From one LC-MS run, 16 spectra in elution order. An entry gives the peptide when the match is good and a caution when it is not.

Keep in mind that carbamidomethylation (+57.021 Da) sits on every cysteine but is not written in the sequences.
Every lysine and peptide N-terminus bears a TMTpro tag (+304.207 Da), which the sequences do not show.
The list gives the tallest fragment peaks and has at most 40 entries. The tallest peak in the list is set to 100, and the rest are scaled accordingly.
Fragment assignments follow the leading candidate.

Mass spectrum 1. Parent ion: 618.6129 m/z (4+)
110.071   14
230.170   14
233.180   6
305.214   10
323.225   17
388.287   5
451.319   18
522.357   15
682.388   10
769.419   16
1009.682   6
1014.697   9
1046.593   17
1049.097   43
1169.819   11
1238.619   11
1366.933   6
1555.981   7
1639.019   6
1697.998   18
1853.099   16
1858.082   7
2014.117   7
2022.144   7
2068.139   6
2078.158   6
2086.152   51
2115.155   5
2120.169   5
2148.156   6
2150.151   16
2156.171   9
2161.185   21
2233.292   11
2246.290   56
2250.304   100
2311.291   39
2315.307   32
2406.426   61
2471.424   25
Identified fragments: 2471.424 (prec), 451.319 (y1), 769.419 (y4), 522.357 (y2), 1169.819 (b2), 1238.619 (y9-CH4SO), 305.214 (cleaved tag), 682.388 (y3), 1555.981 (b6), 1639.019 (b7-CH4SO)
Peptide call: KKPGMTM(+15.99)SCAK
Confidence: fair, 75%
Alternative assignments: KKPGM(+15.99)TMSCAK (speculative, 15%)

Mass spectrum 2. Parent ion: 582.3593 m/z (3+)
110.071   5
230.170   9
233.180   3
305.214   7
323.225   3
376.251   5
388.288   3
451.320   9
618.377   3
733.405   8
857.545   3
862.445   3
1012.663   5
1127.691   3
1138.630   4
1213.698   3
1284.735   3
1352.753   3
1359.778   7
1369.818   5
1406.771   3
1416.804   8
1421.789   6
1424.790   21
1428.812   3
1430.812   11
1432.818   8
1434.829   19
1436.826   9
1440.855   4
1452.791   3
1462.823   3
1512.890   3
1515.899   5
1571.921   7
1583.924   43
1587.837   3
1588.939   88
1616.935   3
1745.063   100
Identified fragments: 1745.063 (prec), 451.320 (y1), 733.405 (b4), 305.214 (cleaved tag), 1012.663 (y3), 376.251 (b1), 1369.818 (y6), 1127.691 (y4), 618.377 (b3), 862.445 (b5)
Peptide call: ALEDEKK
Confidence: good, 90%
Matched intensity: 33%
Cleavages seen: 5 of 6

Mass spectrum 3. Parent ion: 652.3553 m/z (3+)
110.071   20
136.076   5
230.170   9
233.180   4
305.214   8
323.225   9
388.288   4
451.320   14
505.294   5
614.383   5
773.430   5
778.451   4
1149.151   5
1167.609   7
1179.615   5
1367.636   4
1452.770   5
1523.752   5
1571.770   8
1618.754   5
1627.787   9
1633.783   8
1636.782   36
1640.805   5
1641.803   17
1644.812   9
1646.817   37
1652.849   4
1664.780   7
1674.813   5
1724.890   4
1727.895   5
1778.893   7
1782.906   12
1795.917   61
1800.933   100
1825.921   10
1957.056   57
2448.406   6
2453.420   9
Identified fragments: 451.320 (y1), 305.214 (cleaved tag), 136.076 (Y immonium), 505.294 (b2), 614.383 (y2)
Peptide call: AEAGRPYEYYK
Confidence: good, 90%
Matched intensity: 7%
Cleavages seen: 3 of 10

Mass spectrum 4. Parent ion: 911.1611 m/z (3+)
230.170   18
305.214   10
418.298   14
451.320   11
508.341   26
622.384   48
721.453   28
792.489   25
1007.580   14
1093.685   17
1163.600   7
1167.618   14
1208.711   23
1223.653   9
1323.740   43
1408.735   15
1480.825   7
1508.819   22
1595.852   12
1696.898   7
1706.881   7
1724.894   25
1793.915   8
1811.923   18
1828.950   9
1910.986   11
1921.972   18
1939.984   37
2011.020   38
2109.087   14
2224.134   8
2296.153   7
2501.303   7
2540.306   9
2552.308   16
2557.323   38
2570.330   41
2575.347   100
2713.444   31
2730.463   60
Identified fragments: 622.384 (y3), 1323.740 (b6), 2011.020 (b13), 1939.984 (b12), 721.453 (y4), 508.341 (y2), 792.489 (y5), 1724.894 (b10), 1208.711 (b5), 1508.819 (b8), 1921.972 (b12-H2O), 1811.923 (b11), 1093.685 (b4), 1408.735 (y11), 1007.580 (y7), 418.298 (b1), 1595.852 (b9), 451.320 (y1), 305.214 (cleaved tag), 1223.653 (y9), 2224.134 (b15), 1793.915 (b11-H2O), 1696.898 (a10), 1706.881 (b10-H2O), 1480.825 (a8), 2296.153 (y16-H2O)
Peptide call: IQKDDDGQSESQAVNGK
Confidence: firm, 99%
Matched intensity: 57%
Cleavages seen: 13 of 16

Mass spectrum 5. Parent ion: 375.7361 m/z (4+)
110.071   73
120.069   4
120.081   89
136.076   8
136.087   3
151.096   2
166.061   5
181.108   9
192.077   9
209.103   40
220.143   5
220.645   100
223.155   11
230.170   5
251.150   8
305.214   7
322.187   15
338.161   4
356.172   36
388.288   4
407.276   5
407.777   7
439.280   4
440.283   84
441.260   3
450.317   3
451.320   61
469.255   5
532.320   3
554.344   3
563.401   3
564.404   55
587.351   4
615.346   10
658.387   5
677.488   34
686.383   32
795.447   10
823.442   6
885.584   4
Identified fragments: 120.081 (F immonium), 440.283 (a1), 110.071 (H immonium), 451.320 (y1), 564.404 (y2), 209.103 (internal AH), 356.172 (internal FAH), 677.488 (y3), 686.383 (b3), 322.187 (internal AHI), 223.155 (internal HI-CO), 615.346 (b2), 795.447 (a4), 181.108 (internal AH-CO), 136.076 (Y immonium), 251.150 (internal HI), 407.777 (y4(2+)), 305.214 (cleaved tag), 823.442 (b4), 469.255 (internal FAHI), 658.387 (a3), 885.584 (y5), 587.351 (a2)
Peptide call: YFAHIIK
Confidence: firm, 99%
Matched intensity: 79%
Cleavages seen: 5 of 6

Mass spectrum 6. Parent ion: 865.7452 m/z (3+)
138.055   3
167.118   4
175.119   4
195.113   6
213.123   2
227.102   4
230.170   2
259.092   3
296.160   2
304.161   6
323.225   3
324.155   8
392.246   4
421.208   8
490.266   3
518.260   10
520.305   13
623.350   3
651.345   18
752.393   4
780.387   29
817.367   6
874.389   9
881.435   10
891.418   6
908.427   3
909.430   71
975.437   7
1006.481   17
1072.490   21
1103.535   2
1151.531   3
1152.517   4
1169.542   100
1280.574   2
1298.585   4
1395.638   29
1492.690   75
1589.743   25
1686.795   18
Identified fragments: 1169.542 (y11), 1492.690 (y14), 909.430 (b5), 780.387 (b4), 1395.638 (y13), 1589.743 (y15), 1072.490 (y10), 651.345 (b3), 1686.795 (y16), 1006.481 (b6), 520.305 (b2), 881.435 (a5), 518.260 (internal PPPPE), 874.389 (y8), 421.208 (internal EPPP), 324.155 (internal EPP), 975.437 (y9), 817.367 (y7), 195.113 (internal PP), 891.418 (b5-H2O), 304.161 (y2), 1298.585 (y12), 752.393 (a4), 392.246 (b1), 175.119 (y1), 227.102 (internal EP), 167.118 (internal PP-CO), 1152.517 (y11-NH3), 908.427 (y17(2+)), 259.092 (internal EE), 1151.531 (y11-H2O), 623.350 (a3), 1103.535 (b7), 1280.574 (y12-H2O), 296.160 (internal PPT)
Peptide call: SQMEEPPPPEPPTGPSEAEER
Confidence: firm, 99%
Matched intensity: 98%
Cleavages seen: 16 of 20

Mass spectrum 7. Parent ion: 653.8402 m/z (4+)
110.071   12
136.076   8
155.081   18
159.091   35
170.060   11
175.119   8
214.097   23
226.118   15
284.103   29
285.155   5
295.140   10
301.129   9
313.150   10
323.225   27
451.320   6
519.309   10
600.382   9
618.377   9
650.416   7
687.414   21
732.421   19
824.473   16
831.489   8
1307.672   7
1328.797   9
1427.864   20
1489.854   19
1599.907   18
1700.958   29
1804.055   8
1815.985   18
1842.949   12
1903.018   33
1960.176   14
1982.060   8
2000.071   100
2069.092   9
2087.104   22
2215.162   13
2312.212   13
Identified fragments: 159.091 (W immonium), 687.414 (y7), 824.473 (y8), 110.071 (H immonium), 600.382 (y6), 175.119 (y1)
Peptide call: WNPGASPSDTGDVSIHSGIIAAR
Confidence: tentative, 60%
Probably co-isolated: DVVNVYEPQLQHHVAQK (4+), giving 451.320 (y1), 519.309 (b2), 618.377 (b3), 650.416 (y3), 732.421 (b4), 831.489 (b5), 1489.854 (y10)

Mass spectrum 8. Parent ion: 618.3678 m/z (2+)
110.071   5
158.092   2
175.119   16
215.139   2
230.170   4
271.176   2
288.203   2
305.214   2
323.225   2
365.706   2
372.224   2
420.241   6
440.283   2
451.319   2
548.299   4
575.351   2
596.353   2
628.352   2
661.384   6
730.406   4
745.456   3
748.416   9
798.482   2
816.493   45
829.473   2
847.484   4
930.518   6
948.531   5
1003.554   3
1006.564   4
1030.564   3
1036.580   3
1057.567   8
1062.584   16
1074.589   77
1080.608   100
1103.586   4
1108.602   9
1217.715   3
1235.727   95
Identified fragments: 1235.727 (prec), 816.493 (y8), 175.119 (y1), 748.416 (b5), 930.518 (b7-H2O), 420.241 (b1), 661.384 (b4), 948.531 (b7), 730.406 (b5-H2O), 847.484 (b6), 548.299 (b3), 745.456 (y7), 271.176 (y2-NH3), 829.473 (b6-H2O), 158.092 (y1-NH3), 372.224 (y3-NH3), 305.214 (cleaved tag), 288.203 (y2), 575.351 (y5), 798.482 (y8-H2O)
Peptide call: DAGLSVTLR
Confidence: firm, 99%
Matched intensity: 47%
Cleavages seen: 8 of 8

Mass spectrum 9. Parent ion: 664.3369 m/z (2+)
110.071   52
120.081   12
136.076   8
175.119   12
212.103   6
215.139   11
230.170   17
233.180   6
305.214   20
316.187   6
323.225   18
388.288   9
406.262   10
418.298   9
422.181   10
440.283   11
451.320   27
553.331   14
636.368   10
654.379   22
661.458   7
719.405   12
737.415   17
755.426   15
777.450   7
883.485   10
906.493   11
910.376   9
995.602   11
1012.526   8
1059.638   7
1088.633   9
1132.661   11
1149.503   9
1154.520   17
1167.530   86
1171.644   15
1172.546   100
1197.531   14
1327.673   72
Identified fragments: 1327.673 (prec), 305.214 (cleaved tag), 175.119 (y1), 906.493 (b5), 422.181 (y3), 636.368 (a3), 418.298 (b1), 910.376 (y7), 777.450 (b4)
Peptide call: LMDLECSR
Confidence: good, 90%
Matched intensity: 22%
Cleavages seen: 4 of 7

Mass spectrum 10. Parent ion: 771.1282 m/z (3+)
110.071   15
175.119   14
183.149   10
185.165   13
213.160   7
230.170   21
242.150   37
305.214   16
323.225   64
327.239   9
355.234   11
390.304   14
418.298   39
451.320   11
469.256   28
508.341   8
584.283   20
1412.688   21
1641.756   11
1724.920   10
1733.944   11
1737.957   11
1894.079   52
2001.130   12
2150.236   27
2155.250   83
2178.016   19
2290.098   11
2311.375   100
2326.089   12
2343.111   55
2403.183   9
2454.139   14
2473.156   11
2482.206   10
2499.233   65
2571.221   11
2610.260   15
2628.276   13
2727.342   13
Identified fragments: 2311.375 (prec), 1894.079 (y12), 418.298 (b1), 305.214 (cleaved tag), 390.304 (a1), 451.320 (y1), 508.341 (y2)
Peptide call: LPEGELGKEIEGK
Confidence: good, 90%
Matched intensity: 26%
Cleavages seen: 3 of 12

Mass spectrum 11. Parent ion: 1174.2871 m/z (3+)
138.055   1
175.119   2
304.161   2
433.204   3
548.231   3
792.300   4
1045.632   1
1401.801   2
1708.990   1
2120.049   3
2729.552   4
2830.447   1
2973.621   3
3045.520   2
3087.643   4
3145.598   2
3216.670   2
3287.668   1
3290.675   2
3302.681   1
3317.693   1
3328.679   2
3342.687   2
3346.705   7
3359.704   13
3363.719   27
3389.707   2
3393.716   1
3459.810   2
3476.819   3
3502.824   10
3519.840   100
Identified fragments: 3346.705 (b26), 2729.552 (b21), 792.300 (y6), 2973.621 (b23), 433.204 (y3), 548.231 (y4), 2120.049 (y16), 1401.801 (b11), 175.119 (y1), 304.161 (y2), 3145.598 (y26), 1045.632 (b7), 2830.447 (y23), 1708.990 (b14)
Peptide call: AVSEVVRPASTPPIMASAIKDEDDEER
Confidence: good, 90%
Matched intensity: 17%
Cleavages seen: 10 of 26

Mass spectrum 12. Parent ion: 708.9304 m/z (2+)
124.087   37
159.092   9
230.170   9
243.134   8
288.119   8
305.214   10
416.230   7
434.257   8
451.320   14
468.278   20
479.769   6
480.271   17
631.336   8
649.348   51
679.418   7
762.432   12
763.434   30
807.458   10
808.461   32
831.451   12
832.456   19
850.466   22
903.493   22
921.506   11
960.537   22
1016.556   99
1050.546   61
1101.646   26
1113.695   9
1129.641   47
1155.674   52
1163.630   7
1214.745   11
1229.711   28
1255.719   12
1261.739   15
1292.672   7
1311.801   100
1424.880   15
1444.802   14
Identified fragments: 451.320 (y1), 305.214 (cleaved tag)
Peptide call: LLCGFAK
Confidence: tentative, 60%

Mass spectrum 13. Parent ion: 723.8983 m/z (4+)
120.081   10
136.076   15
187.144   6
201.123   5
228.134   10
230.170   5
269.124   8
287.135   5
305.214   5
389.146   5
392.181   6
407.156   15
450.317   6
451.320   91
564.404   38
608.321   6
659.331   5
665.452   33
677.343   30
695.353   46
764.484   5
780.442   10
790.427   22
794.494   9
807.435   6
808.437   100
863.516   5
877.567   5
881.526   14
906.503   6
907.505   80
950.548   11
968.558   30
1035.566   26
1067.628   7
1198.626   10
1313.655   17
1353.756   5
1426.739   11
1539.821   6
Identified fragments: 808.437 (b5), 451.320 (y1), 907.505 (b6), 695.353 (b4), 564.404 (y2), 665.452 (y3), 677.343 (b4-H2O), 968.558 (y6), 1035.566 (b7), 790.427 (b5-H2O), 1313.655 (b9), 136.076 (Y immonium), 407.156 (internal QYD), 881.526 (y5), 1426.739 (b10), 950.548 (y6-H2O), 228.134 (internal VQ), 1198.626 (b8), 780.442 (a5), 794.494 (y4), 269.124 (internal GQT-H2O), 1067.628 (y7), 392.181 (internal YDL), 608.321 (b3), 1539.821 (b11), 287.135 (internal GQT), 305.214 (cleaved tag), 863.516 (y5-H2O), 201.123 (internal SL), 1353.756 (y10)
Peptide call: ESSSLVQYDLIGQTVSSETIK
Confidence: firm, 99%
Matched intensity: 92%
Cleavages seen: 16 of 20

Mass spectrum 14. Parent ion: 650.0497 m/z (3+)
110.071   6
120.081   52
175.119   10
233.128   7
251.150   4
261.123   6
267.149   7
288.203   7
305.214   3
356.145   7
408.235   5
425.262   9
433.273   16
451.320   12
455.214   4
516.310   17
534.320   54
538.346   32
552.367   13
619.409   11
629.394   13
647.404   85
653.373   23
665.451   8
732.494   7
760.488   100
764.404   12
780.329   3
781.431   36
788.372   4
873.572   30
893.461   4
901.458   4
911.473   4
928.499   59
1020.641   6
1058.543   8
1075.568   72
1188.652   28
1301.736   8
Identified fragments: 760.488 (b4), 647.404 (b3), 1075.568 (y8), 928.499 (y7), 534.320 (b2), 120.081 (F immonium), 781.431 (y6), 538.346 (y4), 873.572 (b5), 1188.652 (y9), 653.373 (y5), 516.310 (b2-H2O), 433.273 (b1), 629.394 (b3-H2O), 764.404 (y6-NH3), 619.409 (a3), 175.119 (y1), 425.262 (y3), 1301.736 (y10), 1058.543 (y8-NH3), 732.494 (a4), 288.203 (y2), 110.071 (H immonium), 1020.641 (b6), 408.235 (y3-NH3), 911.473 (y7-NH3), 251.150 (internal LH), 305.214 (cleaved tag)
Peptide call: QTLLIFFQDLHIR
Confidence: firm, 99%
Matched intensity: 90%
Cleavages seen: 12 of 12

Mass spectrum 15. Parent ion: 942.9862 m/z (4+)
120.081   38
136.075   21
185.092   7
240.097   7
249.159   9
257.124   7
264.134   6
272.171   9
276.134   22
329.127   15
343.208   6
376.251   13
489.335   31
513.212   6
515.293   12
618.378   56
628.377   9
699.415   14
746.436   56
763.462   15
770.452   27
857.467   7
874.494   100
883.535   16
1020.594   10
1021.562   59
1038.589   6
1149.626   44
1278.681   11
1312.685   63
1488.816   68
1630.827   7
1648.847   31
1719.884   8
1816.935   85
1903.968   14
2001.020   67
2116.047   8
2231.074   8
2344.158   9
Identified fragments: 874.494 (b5), 1816.935 (y17), 1488.816 (y14), 2001.020 (y19), 1312.685 (b8), 1021.562 (b6), 746.436 (b4), 618.378 (b3), 1149.626 (b7), 120.081 (F immonium), 1648.847 (y15), 489.335 (b2), 770.452 (y8), 276.134 (internal QF), 136.075 (Y immonium), 883.535 (y9), 329.127 (internal PAC), 699.415 (y7), 1903.968 (y18), 376.251 (b1), 515.293 (y5), 1278.681 (y12), 1020.594 (y10), 628.377 (y6), 272.171 (y2), 2344.158 (y22), 2231.074 (y21), 2116.047 (y20), 1719.884 (y16), 857.467 (b5-NH3), 185.092 (internal PS), 1630.827 (y15-H2O), 257.124 (internal QQ), 513.212 (internal PSPAC), 343.208 (y3)
Peptide call: ALEQQFQYILDDPSPACPLEEHLAALTAAPR
Confidence: firm, 99%
Matched intensity: 96%
Cleavages seen: 26 of 30

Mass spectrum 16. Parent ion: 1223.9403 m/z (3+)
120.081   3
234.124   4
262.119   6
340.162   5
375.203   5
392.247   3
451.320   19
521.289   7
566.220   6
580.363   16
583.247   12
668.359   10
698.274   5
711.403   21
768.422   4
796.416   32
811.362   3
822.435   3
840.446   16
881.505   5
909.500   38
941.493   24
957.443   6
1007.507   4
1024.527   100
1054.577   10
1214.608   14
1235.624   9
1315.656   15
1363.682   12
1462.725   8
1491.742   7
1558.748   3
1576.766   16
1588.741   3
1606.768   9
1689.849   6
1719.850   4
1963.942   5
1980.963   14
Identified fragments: 1024.527 (b6), 909.500 (b5), 796.416 (b4), 941.493 (y5), 711.403 (y3), 451.320 (y1), 840.446 (y4), 1576.766 (y10), 580.363 (y2), 1315.656 (y8), 1980.963 (b14), 1214.608 (y7), 583.247 (internal PNQQD), 1363.682 (b9), 668.359 (b3), 1054.577 (y6), 1235.624 (b8), 1606.768 (b11), 1462.725 (y9), 521.289 (b2), 1491.742 (b10), 1689.849 (y11), 262.119 (internal NF), 375.203 (internal INF), 340.162 (internal PNQ), 881.505 (a5), 1963.942 (b14-NH3), 768.422 (a4), 1719.850 (b12), 234.124 (internal NF-CO), 1007.507 (b6-NH3), 392.247 (b1), 1558.748 (y10-H2O), 120.081 (F immonium), 822.435 (y4-H2O)
Peptide call: SEFQIDPNQQDINFINFTCLTEMEK
Confidence: firm, 99%
Matched intensity: 95%
Cleavages seen: 22 of 24

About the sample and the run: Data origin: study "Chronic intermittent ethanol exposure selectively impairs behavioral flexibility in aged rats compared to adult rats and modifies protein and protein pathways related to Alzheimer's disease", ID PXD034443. The sample comes from Rattus norvegicus. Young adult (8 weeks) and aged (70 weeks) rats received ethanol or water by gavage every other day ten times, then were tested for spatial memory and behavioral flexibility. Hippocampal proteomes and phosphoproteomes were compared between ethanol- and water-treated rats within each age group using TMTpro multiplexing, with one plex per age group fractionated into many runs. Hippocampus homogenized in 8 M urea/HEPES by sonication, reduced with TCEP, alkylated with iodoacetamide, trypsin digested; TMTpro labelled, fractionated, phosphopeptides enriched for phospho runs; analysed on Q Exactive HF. Recorded for this sample: material: hippocampus; time: young adult (8 weeks old at start); tmt mix: ethanol gavage and water gavage rats; fraction: 24. Proteolysis: trypsin. The mass spectrometer used for acquisition was Q Exactive HF.